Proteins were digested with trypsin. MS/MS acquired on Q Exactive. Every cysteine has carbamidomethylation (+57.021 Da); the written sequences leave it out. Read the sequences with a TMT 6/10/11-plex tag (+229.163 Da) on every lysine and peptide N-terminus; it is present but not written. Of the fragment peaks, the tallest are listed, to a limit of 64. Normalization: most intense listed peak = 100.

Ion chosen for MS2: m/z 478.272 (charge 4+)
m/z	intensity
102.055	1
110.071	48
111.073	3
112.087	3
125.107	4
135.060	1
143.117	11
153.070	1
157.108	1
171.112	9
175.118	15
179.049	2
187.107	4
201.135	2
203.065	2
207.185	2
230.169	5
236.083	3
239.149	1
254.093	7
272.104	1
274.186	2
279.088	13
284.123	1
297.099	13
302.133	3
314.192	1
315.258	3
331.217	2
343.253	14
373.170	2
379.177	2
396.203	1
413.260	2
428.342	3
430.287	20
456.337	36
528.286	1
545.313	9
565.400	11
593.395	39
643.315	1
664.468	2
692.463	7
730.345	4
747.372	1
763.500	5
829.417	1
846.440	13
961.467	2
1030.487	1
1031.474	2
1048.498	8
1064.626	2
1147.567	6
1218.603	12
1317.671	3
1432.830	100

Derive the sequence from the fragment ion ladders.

For precursor m/z 478.272 and charge 4+: neutral mass 1909.059 Da.

y-ion series, C-terminus onward, starting at 19.018 (water plus a proton):
y1 175.118: +156.100 = R
y2 331.217: +156.099 = R
y3 430.287: +99.070 = V
y4 545.313: +115.026 = D
y6 747.372: +202.059 = tentatively A + M, or D + S, order unknown
y7 846.440: +99.068 = V
y8 961.467: +115.027 = D
y9 1048.498: +87.031 = S
y10 1147.567: +99.069 = V
y11 1218.603: +71.036 = A
y12 1317.671: +99.068 = V
Gap from the last y ion to MH+: 592.40 = a gap of unknown composition

b series from the N-terminal end, starting value H+ (1.007):
b1 343.253: +342.246 = L/I with the terminal +229.16
b2 456.337: +113.084 = L/I
b3 593.395: +137.058 = H
b4 692.463: +99.068 = V
b5 763.500: +71.037 = A
b? 1064.626: +301.126 = tentatively D + W, order unknown

Combined: LLHVAVSDV[202.059 Da]DVRR. These steps give only the mass of each gap. Leu and Ile weigh the same, so both are written L.

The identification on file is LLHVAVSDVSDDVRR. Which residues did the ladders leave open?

- SD: calculated 202.059, observed 202.059
The peptide's calculated mass is 1909.058 Da.

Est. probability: 99%
Explained peaks:
mz,ion
110.071,imm H
111.073,imm H isotope
112.087,imm R-NH3
143.117,internal-VA-CO
157.108,y1-H2O+
171.112,internal-VA
175.118,y1+
187.107,internal-VS
203.065,internal-SD
230.169,intact tag
284.123,internal-VSD-H2O
302.133,internal-VSD
314.192,y2-NH3+
315.258,a1+
331.217,y2+
343.253,b1+
373.170,internal-AVSD
413.260,y3-NH3+
428.342,a2+
430.287,y3+
456.337,b2+
528.286,y4-NH3+
545.313,y4+
565.400,a3+
593.395,b3+
643.315,y5-NH3+
664.468,a4+
692.463,b4+
730.345,y6-NH3+
747.372,y6+
763.500,b5+
829.417,y7-NH3+
846.440,y7+
961.467,y8+
1030.487,y9-H2O+
1031.474,y9-NH3+
1048.498,y9+
1064.626,b8+
1147.567,y10+
1218.603,y11+
1317.671,y12+